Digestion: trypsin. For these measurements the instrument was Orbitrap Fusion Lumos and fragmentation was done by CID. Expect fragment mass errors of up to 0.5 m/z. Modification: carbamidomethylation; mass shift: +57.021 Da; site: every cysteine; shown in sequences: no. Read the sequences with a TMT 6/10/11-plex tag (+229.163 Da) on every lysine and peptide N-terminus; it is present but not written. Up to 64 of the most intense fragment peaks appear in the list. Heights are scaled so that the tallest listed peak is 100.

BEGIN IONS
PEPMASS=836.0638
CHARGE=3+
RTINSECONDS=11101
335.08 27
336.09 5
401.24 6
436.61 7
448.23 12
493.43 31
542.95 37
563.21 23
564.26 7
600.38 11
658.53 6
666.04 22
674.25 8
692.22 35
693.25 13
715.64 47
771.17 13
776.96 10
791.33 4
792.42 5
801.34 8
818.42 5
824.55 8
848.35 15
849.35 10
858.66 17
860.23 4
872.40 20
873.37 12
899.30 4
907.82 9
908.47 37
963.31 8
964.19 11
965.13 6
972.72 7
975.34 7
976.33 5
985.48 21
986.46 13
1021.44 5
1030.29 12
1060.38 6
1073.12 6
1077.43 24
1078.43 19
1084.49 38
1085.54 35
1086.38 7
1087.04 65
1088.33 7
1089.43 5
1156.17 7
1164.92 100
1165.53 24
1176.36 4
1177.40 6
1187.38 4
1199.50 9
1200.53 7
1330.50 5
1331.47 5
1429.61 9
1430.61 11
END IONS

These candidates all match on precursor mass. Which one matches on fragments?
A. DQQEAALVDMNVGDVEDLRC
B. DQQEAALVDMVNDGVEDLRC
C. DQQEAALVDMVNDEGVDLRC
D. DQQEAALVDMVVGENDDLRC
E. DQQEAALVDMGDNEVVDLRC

Candidate B, DQQEAALVDMVNDGVEDLRC.

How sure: firm, 99%
Labelled peaks: b19 2+ = 1164.92, b11 2+ = 715.64, b8 = 1084.49, b8 2+ = 542.95, y5 = 692.22, b7 2+ = 493.43, y2 = 335.08, y9 = 1077.43, y4 = 563.21, b10 2+ = 666.04, b7 = 985.48, b6 = 872.40, y9 M+1 = 1078.43, b14 2+ = 858.66, y7 = 848.35, y5 M+1 = 693.25, b7 M+1 = 986.46, b17 2+ = 1030.29, b6 M+1 = 873.37, y3 = 448.23, b9 2+ = 600.38, b15 2+ = 907.82, b11 = 1429.61, b9 = 1199.50, y8 = 963.31, b5 = 801.34, y5-H2O = 674.25, y4 M+1 = 564.26, b9 M+1 = 1200.53, y9-NH3 = 1060.38, b10 M+1 = 1331.47, b10 = 1330.50, y6 = 791.33, y10 = 1176.36